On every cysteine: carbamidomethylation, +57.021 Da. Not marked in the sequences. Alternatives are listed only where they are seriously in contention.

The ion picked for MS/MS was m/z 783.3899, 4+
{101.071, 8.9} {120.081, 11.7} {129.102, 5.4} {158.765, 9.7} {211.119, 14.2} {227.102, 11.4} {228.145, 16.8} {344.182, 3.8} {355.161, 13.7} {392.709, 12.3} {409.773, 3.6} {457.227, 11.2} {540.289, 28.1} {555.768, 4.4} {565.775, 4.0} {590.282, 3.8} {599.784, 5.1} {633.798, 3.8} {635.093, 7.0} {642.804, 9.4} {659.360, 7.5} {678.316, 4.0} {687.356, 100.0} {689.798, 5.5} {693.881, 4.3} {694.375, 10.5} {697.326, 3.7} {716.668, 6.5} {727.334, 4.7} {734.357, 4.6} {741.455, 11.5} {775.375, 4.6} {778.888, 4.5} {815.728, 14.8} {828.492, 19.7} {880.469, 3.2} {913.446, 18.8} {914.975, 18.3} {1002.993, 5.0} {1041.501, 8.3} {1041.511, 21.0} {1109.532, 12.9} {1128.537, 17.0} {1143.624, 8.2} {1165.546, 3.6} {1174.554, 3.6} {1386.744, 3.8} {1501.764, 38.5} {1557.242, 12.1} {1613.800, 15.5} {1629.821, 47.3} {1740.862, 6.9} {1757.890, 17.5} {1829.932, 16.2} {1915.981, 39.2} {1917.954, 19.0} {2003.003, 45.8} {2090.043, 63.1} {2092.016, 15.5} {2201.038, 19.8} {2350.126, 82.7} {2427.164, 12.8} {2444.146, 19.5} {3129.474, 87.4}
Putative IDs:
* ARPSQFPEQSSSAQQN[+0.9840]GSVSDISPVQAAKK: fairly confident, 90%
* ARPSQFPEQSSSAQQ[+0.9840]NGSVSDISPVQAAKK: doubtful, 5%
PTMs: deamidation on N16
Elemental formula: C131H212N40O49
Theoretical neutral mass: 3129.5327 Da
Mass error: -0.7 ppm
Intensity explained: 67%
Backbone bonds with an ion: 16 of 29
Species: Homo sapiens
Observed mass: 3129.530 Da
Order taken from the database: A1-R2, P3-Q5, G17-V19, S20-I22, P24-K30
Identified fragments (first sequence): 101.071 Imm-Q; 120.081 Imm-F; 129.102 y1-H2O; 211.119 b2-NH3; 227.102 int(PE); 228.145 b2; 344.182 b6 2+; 355.161 int(PEQ); 392.709 b7 2+; 457.227 b8 2+; 540.289 b5; 555.768 b10-H2O 2+; 599.784 b11-NH3 2+; 642.804 b12-H2O 2+; 659.360 a6; 678.316 b13-H2O 2+; 687.356 b6; 693.881 y14 2+; 741.455 y7; 778.888 prec-H2O 4+; 828.492 y8; 913.446 b8; 914.975 y18 2+; 1041.511 b9; 1109.532 y22 2+; 1128.537 b10; 1143.624 y11; 1165.546 y23-NH3 2+; 1386.744 y14; 1501.764 y15; 1629.821 y16; 1740.862 y17-NH3; 1757.890 y17; 1915.981 y19; 2003.003 y20; 2090.043 y21; 2201.038 y22-NH3; 2427.164 y24-NH3; 2444.146 y24

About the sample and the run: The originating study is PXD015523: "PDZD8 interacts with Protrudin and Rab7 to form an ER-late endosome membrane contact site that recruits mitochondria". Organism of origin: Homo sapiens. Sample details: strain: HCT116; material: cells; treatment: DSP crosslinking; extract: immunoprecipitation, on-bead tryptic digest. Digested with trypsin. Mass spectrometer: Q Exactive Plus. Multiply charged fragments may be listed at their singly charged m/z, since the data were charge-deconvoluted.